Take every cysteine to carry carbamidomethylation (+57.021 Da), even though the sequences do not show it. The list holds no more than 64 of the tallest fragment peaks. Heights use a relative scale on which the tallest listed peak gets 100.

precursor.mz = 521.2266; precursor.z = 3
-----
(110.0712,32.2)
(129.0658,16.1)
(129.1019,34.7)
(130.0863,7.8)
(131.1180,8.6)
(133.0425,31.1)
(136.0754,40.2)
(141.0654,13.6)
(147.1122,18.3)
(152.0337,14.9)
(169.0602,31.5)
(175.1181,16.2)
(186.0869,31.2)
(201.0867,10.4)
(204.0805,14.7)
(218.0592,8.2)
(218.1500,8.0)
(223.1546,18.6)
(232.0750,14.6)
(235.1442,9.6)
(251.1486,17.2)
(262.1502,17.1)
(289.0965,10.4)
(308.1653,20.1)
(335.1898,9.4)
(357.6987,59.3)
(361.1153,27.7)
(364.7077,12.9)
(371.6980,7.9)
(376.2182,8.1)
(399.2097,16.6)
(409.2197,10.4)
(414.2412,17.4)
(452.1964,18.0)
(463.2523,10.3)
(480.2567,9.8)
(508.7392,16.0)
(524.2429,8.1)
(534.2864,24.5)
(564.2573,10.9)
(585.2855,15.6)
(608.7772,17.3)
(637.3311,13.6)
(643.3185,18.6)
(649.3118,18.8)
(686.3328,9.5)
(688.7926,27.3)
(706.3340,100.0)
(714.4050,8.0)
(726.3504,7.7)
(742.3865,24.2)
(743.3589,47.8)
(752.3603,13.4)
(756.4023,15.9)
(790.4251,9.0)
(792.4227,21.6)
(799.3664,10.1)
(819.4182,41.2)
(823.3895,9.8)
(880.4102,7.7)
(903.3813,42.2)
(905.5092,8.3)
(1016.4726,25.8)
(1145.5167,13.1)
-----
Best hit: GQCAELCGTWHSR
Probability correct: 0.99
Precursor mass error: +1.1 ppm | Share of listed intensity explained: 36% | Precursor neutral mass: 1560.658 Da
What each peak is: 175.12 [y1]; 262.15 [y2]; 399.21 [y3]; 585.29 [y4]; 686.33 [y5]; 743.36 [y6]; 903.38 [y7]; 452.20 [y7^2]; 1016.47 [y8]; 508.74 [y8^2]; 1145.52 [y9]; 608.78 [y10^2]; 688.79 [y11^2]; 186.09 [b2]; 564.26 [y9-H2O^2]; 169.06 [b2-NH3]; 361.12 [internal CAE]; 110.07 [imm H]; 133.04 [imm C(cam)]
Likely interfering peptide: HKDVYVLGDASSAAK/3 at m/z 520.94, with 147.11 [y1]; 218.15 [y2]; 376.22 [y4]; 463.25 [y5]; 480.26 [b4]; 534.29 [y6]; 643.32 [b5]; 649.31 [y7]; 706.33 [y8]; 742.39 [b6]; 819.42 [y9]

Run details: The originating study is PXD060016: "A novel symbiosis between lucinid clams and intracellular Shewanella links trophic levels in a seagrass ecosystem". The sample: organism: Loripes orbiculatus with symbionts (Candidatus Thiodiazotropha taylori, Shewanella sp.); material: gill tissue; setting: intertidal seagrass sediment. Protease for the digest: trypsin. Acquisition details: instrument Q Exactive HF, fragmentation HCD.